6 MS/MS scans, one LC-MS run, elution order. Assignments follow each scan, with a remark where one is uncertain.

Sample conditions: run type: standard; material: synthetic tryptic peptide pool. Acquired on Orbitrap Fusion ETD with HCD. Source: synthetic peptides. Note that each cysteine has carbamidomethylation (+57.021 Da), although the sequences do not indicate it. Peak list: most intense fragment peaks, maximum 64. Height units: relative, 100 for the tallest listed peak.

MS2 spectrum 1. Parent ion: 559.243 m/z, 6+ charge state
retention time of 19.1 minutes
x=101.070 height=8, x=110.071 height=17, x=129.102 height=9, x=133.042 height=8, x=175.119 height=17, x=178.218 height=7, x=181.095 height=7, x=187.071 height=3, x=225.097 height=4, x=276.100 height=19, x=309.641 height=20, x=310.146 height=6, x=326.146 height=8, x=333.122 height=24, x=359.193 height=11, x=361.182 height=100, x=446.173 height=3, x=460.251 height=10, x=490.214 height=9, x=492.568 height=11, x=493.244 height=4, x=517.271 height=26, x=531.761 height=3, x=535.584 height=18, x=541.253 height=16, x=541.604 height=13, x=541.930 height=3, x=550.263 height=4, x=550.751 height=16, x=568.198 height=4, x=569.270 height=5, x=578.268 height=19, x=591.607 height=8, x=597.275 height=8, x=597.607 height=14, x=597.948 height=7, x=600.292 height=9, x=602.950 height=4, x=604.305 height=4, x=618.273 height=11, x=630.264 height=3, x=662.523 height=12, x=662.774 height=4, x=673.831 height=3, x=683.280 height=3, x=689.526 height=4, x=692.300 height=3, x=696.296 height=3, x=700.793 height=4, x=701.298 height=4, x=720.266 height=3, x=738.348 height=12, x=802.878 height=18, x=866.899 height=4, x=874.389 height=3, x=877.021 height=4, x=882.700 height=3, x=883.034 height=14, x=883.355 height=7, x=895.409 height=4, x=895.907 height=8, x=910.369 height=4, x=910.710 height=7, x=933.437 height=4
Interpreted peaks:
175.119  y1+ +R
361.182  y3+ +GE
181.095  y3++
460.251  y4+ +V
517.271  y5+ +G
604.305  y6+ +S
550.751  y10++
701.298  y13++ +EGD
225.097  b2+ +HS
490.214  b4+ +QH
618.273  b5+ +Q
309.641  b5++
531.761  b9++
600.292  b10++ +H
673.831  b11++ +F
738.348  b12++ +E
492.568  b12+++
535.584  b13+++ +E
866.899  b14++ +Q
578.268  b14+++
895.409  b15++ +G
597.275  b15+++
882.700  b22+++
187.071  internal EG
101.070  Q immonium
110.071  H immonium
133.042  C(cam) immonium
310.146  b5++ iso1
597.607  b15+++ iso1
597.948  b15+++ iso2
895.907  b15++ iso1
Sequence: HSQHQPPHLHFEEQGCEGDHEETSGVGER
Confidence: 99%
Matched intensity: 62%

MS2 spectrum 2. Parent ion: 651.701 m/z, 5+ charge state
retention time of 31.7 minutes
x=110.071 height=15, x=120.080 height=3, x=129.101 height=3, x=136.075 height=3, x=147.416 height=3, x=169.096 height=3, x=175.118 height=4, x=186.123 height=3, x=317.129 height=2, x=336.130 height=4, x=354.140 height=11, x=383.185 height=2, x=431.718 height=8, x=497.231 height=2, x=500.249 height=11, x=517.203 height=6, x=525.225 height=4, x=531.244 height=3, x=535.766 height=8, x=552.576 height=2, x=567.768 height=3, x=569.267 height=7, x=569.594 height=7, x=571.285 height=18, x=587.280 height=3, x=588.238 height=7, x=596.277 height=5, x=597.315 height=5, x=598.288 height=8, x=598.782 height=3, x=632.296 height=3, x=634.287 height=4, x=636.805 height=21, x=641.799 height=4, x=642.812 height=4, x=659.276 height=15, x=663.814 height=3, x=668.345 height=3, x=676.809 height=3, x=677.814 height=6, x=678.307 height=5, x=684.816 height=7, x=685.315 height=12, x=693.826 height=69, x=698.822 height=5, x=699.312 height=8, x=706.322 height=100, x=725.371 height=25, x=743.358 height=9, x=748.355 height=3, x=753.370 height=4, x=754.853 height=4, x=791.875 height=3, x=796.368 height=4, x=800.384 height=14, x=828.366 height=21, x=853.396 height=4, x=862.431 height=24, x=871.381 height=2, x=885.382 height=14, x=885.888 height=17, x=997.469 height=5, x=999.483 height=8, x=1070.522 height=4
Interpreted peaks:
175.118  y1+ +R
597.315  y5+
668.345  y6+ +A
725.371  y7+ +G
862.431  y8+ +H
431.718  y8++
999.483  y9+ +H
500.249  y9++
1070.522  y10+ +A
535.766  y10++
571.285  y11++ +A
636.805  y12++ +M
693.826  y13++ +N
743.358  y14++ +V
800.384  y15++ +N
634.287  y18+++ +GPM(ox)
354.140  b3+ +SEH
517.203  b4+ +Y
588.238  b5+ +A
659.276  b6+ +A
997.469  b9+ +PQL
567.768  b10++ +H
596.277  b11++ +G
677.814  b12++ +Y
706.322  b13++ +G
754.853  b14++ +P
828.366  b15++ +M(ox)
552.576  b15+++
885.382  b16++ +N
685.315  y13-NH3++
791.875  y15-NH3++
336.130  b3-H2O+
587.280  b11-H2O++
169.096  internal AP
317.129  internal NMA
110.071  H immonium
120.080  F immonium
136.075  Y immonium
678.307  b12++ iso1
885.888  b16++ iso1
Sequence: SEHYAAPQLHGYGPM(ox)NVNMAAHHGAGAFFR
Confidence: 99%
Matched intensity: 84%

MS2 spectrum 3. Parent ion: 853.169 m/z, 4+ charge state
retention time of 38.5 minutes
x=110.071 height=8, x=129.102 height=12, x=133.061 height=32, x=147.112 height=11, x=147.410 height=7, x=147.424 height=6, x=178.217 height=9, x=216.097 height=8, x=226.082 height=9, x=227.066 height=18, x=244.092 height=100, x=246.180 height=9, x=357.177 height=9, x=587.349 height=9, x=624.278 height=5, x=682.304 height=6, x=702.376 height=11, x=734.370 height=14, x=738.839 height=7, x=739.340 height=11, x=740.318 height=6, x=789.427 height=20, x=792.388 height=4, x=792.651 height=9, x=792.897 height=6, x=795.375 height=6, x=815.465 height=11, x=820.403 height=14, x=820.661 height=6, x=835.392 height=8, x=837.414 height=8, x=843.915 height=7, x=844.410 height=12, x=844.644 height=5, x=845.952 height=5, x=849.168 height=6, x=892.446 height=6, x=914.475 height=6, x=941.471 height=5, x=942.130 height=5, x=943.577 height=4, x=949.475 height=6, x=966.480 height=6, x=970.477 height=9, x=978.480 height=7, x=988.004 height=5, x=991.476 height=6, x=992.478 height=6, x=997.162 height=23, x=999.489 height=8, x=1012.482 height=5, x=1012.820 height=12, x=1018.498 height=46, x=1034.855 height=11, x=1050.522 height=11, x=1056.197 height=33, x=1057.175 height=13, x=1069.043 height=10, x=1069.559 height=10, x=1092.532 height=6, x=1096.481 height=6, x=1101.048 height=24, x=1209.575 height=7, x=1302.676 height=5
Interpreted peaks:
147.112  y1+ +K
246.180  y2+ +V
587.349  y5+ +NQV
702.376  y6+ +D
815.465  y7+ +I
1302.676  y11+
845.952  y14++ +IFQ
914.475  y15++ +H
988.004  y16++ +M(ox)
1101.048  y18++ +PE
734.370  y18+++
892.446  y22+++
941.471  y23+++ +F
970.477  y24+++ +S
999.489  y25+++ +S
1018.498  y26+++ +G
1056.197  y27+++ +L
792.388  y27++++
244.092  b2+ +DQ
357.177  b3+ +L
1096.481  b10+
1209.575  b11+ +L
129.102  y1-H2O+
1069.043  y18-CH4SO++
1092.532  y18-NH3++
226.082  b2-H2O+
227.066  b2-NH3+
216.097  a2+
624.278  internal PEM(ox)HI
110.071  H immonium
792.651  y27++++ iso1
792.897  y27++++ iso2
1069.559  y18-CH4SO++ iso1
Sequence: DQLGSSFHSHLPEM(ox)HIFQTEEKIDNQVVK
Confidence: 99%
Matched intensity: 61%

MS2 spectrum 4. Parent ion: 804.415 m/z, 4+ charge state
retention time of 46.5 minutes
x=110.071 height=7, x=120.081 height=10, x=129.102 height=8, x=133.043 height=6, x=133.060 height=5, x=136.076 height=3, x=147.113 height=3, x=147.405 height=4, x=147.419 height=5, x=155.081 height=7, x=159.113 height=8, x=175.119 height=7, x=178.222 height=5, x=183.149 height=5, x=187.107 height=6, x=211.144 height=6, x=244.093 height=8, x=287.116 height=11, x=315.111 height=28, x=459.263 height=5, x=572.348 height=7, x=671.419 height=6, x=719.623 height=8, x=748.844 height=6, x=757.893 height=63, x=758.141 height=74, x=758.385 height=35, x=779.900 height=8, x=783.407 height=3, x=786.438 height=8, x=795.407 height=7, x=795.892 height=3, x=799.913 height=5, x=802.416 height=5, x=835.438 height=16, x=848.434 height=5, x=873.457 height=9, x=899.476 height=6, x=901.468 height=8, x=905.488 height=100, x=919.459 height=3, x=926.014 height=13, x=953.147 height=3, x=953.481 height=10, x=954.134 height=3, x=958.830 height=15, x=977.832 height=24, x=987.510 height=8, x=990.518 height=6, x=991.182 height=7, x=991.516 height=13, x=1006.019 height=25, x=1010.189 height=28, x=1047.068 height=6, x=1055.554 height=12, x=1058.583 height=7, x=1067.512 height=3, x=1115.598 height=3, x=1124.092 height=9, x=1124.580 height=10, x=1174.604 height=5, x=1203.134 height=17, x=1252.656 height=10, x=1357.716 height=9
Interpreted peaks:
175.119  y1+ +R
459.263  y4+ +GQV
572.348  y5+ +I
671.419  y6+ +V
786.438  y7+ +D
901.468  y8+ +D
926.014  y16++
1006.019  y17++ +C
1055.554  y18++ +V
1124.092  y19++ +H
1174.604  y20++ +T
783.407  y20+++
1203.134  y21++ +G
802.416  y21+++
1252.656  y22++ +V
835.438  y22+++
1357.716  y24++ +PI
905.488  y24+++
958.830  y25+++ +C
977.832  y26+++ +G
1010.189  y27+++ +P
757.893  y27++++
187.107  b2+ +VS
919.459  b25+++
899.476  b17-H2O++
159.113  a2+
799.913  precursor-H2O++++
155.081  internal PG
183.149  internal PI-CO
211.144  internal PI
315.111  internal PGC
110.071  H immonium
133.043  C(cam) immonium
758.141  y27++++ iso1
758.385  y27++++ iso2
1124.580  y19++ iso1
Sequence: VSPGCPIVGTHVCPVRVQQEIDDVIGQVR
Confidence: 99%
Matched intensity: 77%

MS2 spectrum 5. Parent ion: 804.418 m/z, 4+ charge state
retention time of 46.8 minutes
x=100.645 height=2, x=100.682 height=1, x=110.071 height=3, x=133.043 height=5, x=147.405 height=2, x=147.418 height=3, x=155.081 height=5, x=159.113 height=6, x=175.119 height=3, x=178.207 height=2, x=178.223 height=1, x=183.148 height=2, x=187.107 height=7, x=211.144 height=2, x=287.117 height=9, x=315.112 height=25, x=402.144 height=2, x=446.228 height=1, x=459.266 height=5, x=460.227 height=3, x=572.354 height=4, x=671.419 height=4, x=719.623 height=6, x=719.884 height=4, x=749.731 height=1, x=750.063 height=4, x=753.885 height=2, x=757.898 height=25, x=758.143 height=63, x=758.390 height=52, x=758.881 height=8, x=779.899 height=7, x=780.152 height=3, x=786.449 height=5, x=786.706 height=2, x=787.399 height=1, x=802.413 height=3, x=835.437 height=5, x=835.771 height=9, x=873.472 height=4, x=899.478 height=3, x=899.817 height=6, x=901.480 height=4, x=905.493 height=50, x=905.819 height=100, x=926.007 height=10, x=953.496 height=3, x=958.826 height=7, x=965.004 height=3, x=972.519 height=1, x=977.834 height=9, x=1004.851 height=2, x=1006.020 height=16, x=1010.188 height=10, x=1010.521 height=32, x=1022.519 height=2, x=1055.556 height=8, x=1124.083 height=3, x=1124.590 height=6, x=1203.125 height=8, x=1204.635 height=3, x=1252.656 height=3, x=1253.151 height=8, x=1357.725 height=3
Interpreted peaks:
175.119  y1+ +R
459.266  y4+ +GQV
572.354  y5+ +I
671.419  y6+ +V
786.449  y7+ +D
901.480  y8+ +D
926.007  y16++
1006.020  y17++ +C
1055.556  y18++ +V
1124.083  y19++ +H
749.731  y19+++
1203.125  y21++ +GT
802.413  y21+++
1252.656  y22++ +V
835.437  y22+++
1357.725  y24++ +PI
905.493  y24+++
958.826  y25+++ +C
977.834  y26+++ +G
1010.188  y27+++ +P
757.898  y27++++
187.107  b2+ +VS
899.478  b17-H2O++
159.113  a2+
315.112  internal PGC
402.144  internal SPGC
110.071  H immonium
133.043  C(cam) immonium
758.143  y27++++ iso1
758.390  y27++++ iso2
835.771  y22+++ iso1
905.819  y24+++ iso1
1010.521  y27+++ iso1
1124.590  y19++ iso1
1253.151  y22++ iso1
Sequence: VSPGCPIVGTHVCPVRVQQEIDDVIGQVR
Confidence: 99%
Matched intensity: 84%

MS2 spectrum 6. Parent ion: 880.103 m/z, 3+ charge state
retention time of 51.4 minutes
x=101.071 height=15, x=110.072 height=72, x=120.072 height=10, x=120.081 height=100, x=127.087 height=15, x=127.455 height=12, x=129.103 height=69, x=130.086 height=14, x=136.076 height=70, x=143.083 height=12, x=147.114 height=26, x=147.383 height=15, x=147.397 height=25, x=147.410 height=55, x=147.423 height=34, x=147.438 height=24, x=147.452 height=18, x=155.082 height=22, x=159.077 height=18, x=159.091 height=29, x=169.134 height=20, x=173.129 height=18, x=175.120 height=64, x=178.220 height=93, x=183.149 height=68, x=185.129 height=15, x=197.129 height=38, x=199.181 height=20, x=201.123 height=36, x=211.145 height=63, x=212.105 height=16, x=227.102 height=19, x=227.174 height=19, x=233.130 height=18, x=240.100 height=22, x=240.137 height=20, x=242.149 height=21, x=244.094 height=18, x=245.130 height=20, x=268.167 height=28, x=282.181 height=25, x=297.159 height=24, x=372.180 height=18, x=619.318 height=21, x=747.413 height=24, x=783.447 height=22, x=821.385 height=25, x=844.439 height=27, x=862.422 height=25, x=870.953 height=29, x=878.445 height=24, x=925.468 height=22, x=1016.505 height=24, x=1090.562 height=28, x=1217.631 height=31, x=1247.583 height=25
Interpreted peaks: none made
Sequence: no reliable match